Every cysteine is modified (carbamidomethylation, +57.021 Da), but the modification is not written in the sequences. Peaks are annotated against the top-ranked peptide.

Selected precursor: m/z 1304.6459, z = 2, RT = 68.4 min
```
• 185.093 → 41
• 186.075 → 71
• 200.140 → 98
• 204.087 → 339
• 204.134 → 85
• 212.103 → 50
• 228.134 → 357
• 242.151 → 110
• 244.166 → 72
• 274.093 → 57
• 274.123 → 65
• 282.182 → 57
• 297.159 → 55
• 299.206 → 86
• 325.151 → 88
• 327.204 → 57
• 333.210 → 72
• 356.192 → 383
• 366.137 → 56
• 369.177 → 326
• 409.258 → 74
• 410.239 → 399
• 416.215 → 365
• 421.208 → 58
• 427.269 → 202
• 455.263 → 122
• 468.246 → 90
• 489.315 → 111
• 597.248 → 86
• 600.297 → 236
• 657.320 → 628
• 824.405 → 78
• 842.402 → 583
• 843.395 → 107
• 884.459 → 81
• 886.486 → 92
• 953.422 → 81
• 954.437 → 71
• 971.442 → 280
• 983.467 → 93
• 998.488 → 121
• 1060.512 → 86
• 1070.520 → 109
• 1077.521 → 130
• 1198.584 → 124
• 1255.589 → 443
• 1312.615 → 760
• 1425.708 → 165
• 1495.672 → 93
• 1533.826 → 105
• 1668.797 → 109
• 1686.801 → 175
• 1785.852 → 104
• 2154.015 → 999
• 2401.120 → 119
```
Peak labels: {"2154.015": "y24", "1312.615": "y15", "657.320": "y7", "842.402": "y9", "1255.589": "y14", "356.192": "b4", "416.215": "y4", "228.134": "b3", "369.177": "int. PGVD", "971.442": "y10", "600.297": "y6", "427.269": "a5", "1686.801": "y19", "1425.708": "y16", "1077.521": "y24(2+)", "1198.584": "y13", "455.263": "b5", "242.151": "int. IQ", "1070.520": "y11", "1668.797": "y19-H2O", "1785.852": "y20", "200.140": "a3", "468.246": "int. PGVDV", "204.134": "y2", "953.422": "y10-H2O", "185.093": "int. PS"}
Proposed peptide: GGIQVPGVDVSSSLGGGAVEGQGPSPDGK (confident, 99%)
PTMs: none; Elemental formula: C109H178N32O42; Calculated monoisotopic mass: 2607.2776 Da; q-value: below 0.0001; Observed mass: 2607.277 Da; Order not shown by the fragments: G1-I3, P6-D9, G17-A18, G21-Q22, P24-S25, P26-D27, G28-K29

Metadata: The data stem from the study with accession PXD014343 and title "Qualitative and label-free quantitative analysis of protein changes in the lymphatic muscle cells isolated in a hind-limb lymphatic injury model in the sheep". The sample under study is from Ovis aries. The sample: material: primary lymphatic muscle cells (cultured); medium: DMEM high glucose with 10% fetal bovine serum; pooling: cells pooled from three sheep by leg of origin. Digestion: trypsin. Spectrometer: Q Exactive.